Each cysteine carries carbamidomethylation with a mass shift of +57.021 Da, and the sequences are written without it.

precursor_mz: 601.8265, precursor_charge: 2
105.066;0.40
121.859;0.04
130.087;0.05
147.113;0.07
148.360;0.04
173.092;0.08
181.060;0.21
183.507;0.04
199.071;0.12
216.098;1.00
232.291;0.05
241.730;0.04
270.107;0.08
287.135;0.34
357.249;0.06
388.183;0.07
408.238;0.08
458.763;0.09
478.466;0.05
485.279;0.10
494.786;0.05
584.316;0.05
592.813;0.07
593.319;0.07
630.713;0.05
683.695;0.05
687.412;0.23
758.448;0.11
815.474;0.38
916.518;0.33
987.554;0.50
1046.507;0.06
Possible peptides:
  SQATGASSRPIK (prob. 0.99)
Mods: none
Intensity explained: 77%
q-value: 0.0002
Organism: Salmo salar
Residues whose order the peaks leave open: S1-Q2, S7-R9, P10-I11
Fragment matches: 216.098 is b_2; 987.554 is y_10; 815.474 is y_8; 287.135 is b_3; 916.518 is y_9; 687.412 is y_6; 199.071 is b_2-NH3; 758.448 is y_7; 485.279 is y_10-H2O(2+); 458.763 is y_9(2+); 270.107 is b_3-NH3; 173.092 is internal-AT; 408.238 is y_8(2+); 593.319 is p-NH3(2+); 147.113 is y_1; 592.813 is p-H2O(2+); 388.183 is b_4; 357.249 is y_3; 130.087 is y_1-NH3

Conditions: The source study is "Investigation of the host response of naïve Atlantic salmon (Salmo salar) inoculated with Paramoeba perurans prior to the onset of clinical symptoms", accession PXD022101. Taxon: Salmo salar. The sample: material: blood serum. The peptides result from digestion with trypsin. How were the spectra acquired? On Q Exactive, using HCD.